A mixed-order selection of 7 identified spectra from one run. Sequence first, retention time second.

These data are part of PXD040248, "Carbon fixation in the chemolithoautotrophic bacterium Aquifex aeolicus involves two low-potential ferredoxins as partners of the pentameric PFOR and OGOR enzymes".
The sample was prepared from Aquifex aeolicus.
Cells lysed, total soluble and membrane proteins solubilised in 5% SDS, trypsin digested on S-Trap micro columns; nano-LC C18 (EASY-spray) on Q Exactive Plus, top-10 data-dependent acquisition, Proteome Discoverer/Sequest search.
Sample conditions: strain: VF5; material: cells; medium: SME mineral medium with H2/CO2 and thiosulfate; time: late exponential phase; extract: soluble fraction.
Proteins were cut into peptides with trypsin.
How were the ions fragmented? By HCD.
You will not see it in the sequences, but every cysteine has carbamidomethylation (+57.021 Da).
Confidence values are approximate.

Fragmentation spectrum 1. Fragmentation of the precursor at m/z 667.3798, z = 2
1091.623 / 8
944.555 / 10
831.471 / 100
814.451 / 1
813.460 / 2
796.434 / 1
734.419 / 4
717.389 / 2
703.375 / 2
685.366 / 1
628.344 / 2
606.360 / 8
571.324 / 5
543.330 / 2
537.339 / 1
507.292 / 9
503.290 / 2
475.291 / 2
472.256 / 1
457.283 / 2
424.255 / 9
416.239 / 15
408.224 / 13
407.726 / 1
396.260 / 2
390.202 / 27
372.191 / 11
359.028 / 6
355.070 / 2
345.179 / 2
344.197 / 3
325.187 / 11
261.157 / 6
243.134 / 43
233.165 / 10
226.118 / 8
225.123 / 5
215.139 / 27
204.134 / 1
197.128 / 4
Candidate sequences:
1. ELFIPQVVFGGK (prob. 99%)
Labelled peaks:
| m/z | ion |
|---|---|
| 204.134 | y2 |
| 215.139 | a2 |
| 225.123 | b2-H2O |
| 226.118 | int PQ |
| 243.134 | b2 |
| 261.157 | y3 |
| 325.187 | int PQV |
| 372.191 | b3-H2O |
| 390.202 | b3 |
| 407.726 | y8-NH3++ |
| 408.224 | y4 |
| 416.239 | y8++ |
| 424.255 | int PQVV |
| 475.291 | a4 |
| 503.290 | b4 |
| 507.292 | y5 |
| 571.324 | int PQVVF |
| 606.360 | y6 |
| 628.344 | int PQVVFG |
| 717.389 | y7-NH3 |
| 734.419 | y7 |
| 814.451 | y8-NH3 |
| 831.471 | y8 |
| 944.555 | y9 |
| 1091.623 | y10 |
RT: 133.6 min

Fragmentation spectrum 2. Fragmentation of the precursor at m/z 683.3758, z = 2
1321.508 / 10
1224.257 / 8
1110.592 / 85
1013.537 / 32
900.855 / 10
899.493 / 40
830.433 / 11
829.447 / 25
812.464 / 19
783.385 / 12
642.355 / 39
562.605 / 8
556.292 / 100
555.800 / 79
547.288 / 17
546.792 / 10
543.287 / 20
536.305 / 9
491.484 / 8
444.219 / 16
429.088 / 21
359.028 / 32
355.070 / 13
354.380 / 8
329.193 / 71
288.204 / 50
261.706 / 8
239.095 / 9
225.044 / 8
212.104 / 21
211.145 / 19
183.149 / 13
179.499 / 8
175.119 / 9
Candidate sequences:
1. AAIPNSGIVVDGPR (prob. 99%)
Labelled peaks:
| m/z | ion |
|---|---|
| 175.119 | y1 |
| 183.149 | int IP-CO |
| 211.145 | int IP |
| 212.104 | int PN |
| 329.193 | y3 |
| 444.219 | y4 |
| 543.287 | y5 |
| 546.792 | y11-H2O++ |
| 547.288 | y11-NH3++ |
| 555.800 | y11++ |
| 642.355 | y6 |
| 812.464 | y8 |
| 899.493 | y9 |
| 1013.537 | y10 |
| 1110.592 | y11 |
RT: 86.4 min

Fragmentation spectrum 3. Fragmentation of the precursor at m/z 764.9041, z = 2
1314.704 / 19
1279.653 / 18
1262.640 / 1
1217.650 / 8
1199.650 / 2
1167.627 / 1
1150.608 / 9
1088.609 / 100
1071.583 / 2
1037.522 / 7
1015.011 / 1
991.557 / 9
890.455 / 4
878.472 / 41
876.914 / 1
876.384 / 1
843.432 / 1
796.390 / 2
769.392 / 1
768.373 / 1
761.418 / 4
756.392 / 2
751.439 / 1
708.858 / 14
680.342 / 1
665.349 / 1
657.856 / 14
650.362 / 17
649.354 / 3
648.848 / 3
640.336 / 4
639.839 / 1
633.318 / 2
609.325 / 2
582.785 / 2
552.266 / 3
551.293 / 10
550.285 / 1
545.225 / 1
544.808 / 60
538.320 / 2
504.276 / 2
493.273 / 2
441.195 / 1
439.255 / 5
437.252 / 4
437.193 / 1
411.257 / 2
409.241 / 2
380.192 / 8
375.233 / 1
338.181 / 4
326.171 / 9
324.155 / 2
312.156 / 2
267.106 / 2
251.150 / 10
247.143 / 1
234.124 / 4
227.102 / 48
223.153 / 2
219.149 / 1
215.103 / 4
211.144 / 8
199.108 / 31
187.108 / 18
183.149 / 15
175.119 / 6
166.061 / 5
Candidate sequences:
1. DVPEPIDIVNVYR (prob. 99%)
Labelled peaks:
| m/z | ion |
|---|---|
| 175.119 | y1 |
| 183.149 | int PI-CO |
| 187.108 | a2 |
| 199.108 | int PE-CO |
| 211.144 | int PI |
| 215.103 | b2 |
| 227.102 | int PE |
| 312.156 | b3 |
| 324.155 | int PEP |
| 326.171 | int VPE |
| 338.181 | y2 |
| 437.252 | y3 |
| 439.255 | int PIDI |
| 441.195 | b4 |
| 538.320 | int PIDIV |
| 544.808 | y9++ |
| 551.293 | y4 |
| 552.266 | int PEPID |
| 609.325 | y10++ |
| 633.318 | b6-H2O |
| 648.848 | y11-H2O++ |
| 649.354 | y11-H2O++ isotope |
| 650.362 | y5 |
| 657.856 | y11++ |
| 665.349 | int PEPIDI |
| 756.392 | p-NH3++ |
| 878.472 | y7 |
| 991.557 | y8 |
| 1071.583 | y9-NH3 |
| 1088.609 | y9 |
| 1199.650 | y10-H2O |
| 1217.650 | y10 |
| 1314.704 | y11 |
RT: 132.1 min

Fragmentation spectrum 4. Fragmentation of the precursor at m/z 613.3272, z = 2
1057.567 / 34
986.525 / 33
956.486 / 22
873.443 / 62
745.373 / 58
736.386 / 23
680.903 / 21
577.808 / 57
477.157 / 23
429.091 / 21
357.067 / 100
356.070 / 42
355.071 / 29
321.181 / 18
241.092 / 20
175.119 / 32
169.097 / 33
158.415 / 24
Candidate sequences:
1. APALQGCPQKR (prob. 99%)
Labelled peaks:
| m/z | ion |
|---|---|
| 169.097 | b2 |
| 175.119 | y1 |
| 577.808 | y10++ |
| 745.373 | y6 |
| 873.443 | y7 |
| 986.525 | y8 |
| 1057.567 | y9 |
RT: 14.9 min

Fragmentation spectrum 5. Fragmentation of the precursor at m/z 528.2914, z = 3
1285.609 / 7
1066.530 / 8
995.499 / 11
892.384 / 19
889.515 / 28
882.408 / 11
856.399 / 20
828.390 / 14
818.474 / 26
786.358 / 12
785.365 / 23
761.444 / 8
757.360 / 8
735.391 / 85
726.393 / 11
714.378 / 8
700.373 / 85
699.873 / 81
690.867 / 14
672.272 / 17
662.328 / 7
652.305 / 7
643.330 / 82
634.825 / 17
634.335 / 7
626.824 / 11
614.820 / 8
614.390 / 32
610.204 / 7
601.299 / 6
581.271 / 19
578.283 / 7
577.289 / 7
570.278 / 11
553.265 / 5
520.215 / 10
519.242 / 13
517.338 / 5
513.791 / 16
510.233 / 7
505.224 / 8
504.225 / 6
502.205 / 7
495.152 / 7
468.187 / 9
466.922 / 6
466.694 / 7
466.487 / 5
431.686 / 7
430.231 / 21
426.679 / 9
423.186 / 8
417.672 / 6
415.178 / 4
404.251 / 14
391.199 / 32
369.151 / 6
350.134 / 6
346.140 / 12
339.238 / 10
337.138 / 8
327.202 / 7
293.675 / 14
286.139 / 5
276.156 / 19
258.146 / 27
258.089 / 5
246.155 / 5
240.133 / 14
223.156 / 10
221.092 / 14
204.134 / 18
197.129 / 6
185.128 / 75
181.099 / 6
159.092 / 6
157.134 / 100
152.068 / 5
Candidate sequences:
1. IAIGSDHAGFPLKEK (prob. 99%)
Labelled peaks:
| m/z | ion |
|---|---|
| 157.134 | a2 |
| 185.128 | b2 |
| 258.146 | y2-H2O |
| 276.156 | y2 |
| 339.238 | int PLK |
| 404.251 | y3 |
| 513.791 | y9++ |
| 517.338 | y4 |
| 614.390 | y5 |
| 614.820 | y11++ |
| 643.330 | y12++ |
| 690.867 | y13-H2O++ |
| 699.873 | y13++ |
| 700.373 | y13++ isotope |
| 735.391 | y14++ |
| 818.474 | y7 |
| 889.515 | y8 |
| 1066.530 | b11 |
RT: 68.5 min

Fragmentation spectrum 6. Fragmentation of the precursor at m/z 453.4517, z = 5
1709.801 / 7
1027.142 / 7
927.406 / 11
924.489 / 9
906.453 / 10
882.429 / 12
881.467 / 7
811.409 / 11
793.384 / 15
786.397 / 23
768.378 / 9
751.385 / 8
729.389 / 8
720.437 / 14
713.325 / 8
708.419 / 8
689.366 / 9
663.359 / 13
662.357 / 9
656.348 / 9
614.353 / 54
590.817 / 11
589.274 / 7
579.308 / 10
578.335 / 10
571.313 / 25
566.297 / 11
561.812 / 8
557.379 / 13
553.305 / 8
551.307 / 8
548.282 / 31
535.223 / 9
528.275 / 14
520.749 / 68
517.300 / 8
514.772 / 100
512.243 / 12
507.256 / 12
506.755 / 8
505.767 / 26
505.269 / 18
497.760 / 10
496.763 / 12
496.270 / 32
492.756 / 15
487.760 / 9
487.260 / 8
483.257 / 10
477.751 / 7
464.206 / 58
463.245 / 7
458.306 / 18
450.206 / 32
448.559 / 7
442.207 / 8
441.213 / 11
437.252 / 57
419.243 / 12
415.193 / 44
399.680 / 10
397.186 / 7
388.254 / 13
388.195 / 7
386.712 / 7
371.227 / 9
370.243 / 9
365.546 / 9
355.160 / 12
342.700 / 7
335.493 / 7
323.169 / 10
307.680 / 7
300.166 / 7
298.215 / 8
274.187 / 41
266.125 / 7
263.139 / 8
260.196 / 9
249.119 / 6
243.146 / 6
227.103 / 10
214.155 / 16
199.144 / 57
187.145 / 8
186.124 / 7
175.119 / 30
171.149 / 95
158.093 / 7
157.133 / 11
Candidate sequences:
1. VVVDKEHTTIIGGKGDPEQIK (prob. 99%)
Labelled peaks:
| m/z | ion |
|---|---|
| 171.149 | a2 |
| 199.144 | b2 |
| 243.146 | int GGK |
| 260.196 | y2 |
| 298.215 | b3 |
| 300.166 | int GGKG |
| 307.680 | y5++ |
| 355.160 | int PEQ |
| 370.243 | y3-H2O |
| 371.227 | y3-NH3 |
| 388.254 | y3 |
| 477.751 | y9-NH3++ |
| 496.270 | b9-H2O++ |
| 496.763 | b9-NH3++ |
| 505.269 | b9++ |
| 505.767 | y10-H2O++ |
| 514.772 | y10++ |
| 517.300 | y4 |
| 553.305 | b10-NH3++ |
| 561.812 | b10++ |
| 571.313 | y11++ |
| 614.353 | y5 |
| 729.389 | y6 |
| 768.378 | y7-H2O |
| 786.397 | y7 |
RT: 59.2 min

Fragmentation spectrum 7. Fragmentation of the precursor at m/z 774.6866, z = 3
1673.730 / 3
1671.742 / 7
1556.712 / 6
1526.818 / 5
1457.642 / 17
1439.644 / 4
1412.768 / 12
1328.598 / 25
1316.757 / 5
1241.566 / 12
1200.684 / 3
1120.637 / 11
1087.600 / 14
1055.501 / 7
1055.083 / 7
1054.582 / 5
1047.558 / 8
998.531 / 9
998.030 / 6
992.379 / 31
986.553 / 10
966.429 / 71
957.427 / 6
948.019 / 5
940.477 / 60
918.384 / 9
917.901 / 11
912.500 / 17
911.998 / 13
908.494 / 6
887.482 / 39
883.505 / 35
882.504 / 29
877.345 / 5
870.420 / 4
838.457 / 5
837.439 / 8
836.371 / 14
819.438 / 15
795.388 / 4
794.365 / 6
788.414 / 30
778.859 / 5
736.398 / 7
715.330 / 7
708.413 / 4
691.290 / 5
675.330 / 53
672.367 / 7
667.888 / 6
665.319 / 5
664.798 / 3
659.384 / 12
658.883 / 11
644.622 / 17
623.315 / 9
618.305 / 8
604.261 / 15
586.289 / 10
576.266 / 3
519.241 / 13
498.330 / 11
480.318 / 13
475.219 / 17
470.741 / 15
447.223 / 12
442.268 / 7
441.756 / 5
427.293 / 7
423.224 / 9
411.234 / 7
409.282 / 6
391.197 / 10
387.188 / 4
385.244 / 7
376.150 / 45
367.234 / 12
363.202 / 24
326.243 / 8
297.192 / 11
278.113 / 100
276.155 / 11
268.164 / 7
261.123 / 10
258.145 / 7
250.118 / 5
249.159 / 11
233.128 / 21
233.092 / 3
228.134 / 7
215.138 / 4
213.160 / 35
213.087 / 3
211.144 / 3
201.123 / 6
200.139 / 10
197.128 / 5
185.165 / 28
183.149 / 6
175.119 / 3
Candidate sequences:
1. GGYIPYDVESGEDPKEYFEK (prob. 99%)
Labelled peaks:
| m/z | ion |
|---|---|
| 250.118 | a3 |
| 258.145 | y2-H2O |
| 276.155 | y2 |
| 278.113 | b3 |
| 363.202 | a4 |
| 376.150 | int PYD |
| 391.197 | b4 |
| 423.224 | y3 |
| 470.741 | y7++ |
| 475.219 | int PYDV |
| 586.289 | y4 |
| 604.261 | int PYDVE |
| 664.798 | y11++ |
| 691.290 | int PYDVES |
| 715.330 | y5 |
| 778.859 | y13++ |
| 836.371 | y14++ |
| 917.901 | y15++ |
| 940.477 | y7 |
| 957.427 | y16-H2O++ |
| 966.429 | y16++ |
| 1055.501 | y8 |
| 1241.566 | y10 |
| 1328.598 | y11 |
| 1439.644 | y12-H2O |
| 1457.642 | y12 |
| 1556.712 | y13 |
| 1671.742 | y14 |
Likely interfering peptide: VIITAPAKNPDITVVLGVNEEK, 3+, precursor 774.11. Ions: b2 213.160, b3 326.243, b4 427.293, b5 498.330, y4 519.241, y5 618.305, y6 675.330, y7 788.414, y8 887.482, y9 986.553, y10 1087.600, b11 1120.637, y11 1200.684, y13 1412.768
RT: 121.3 min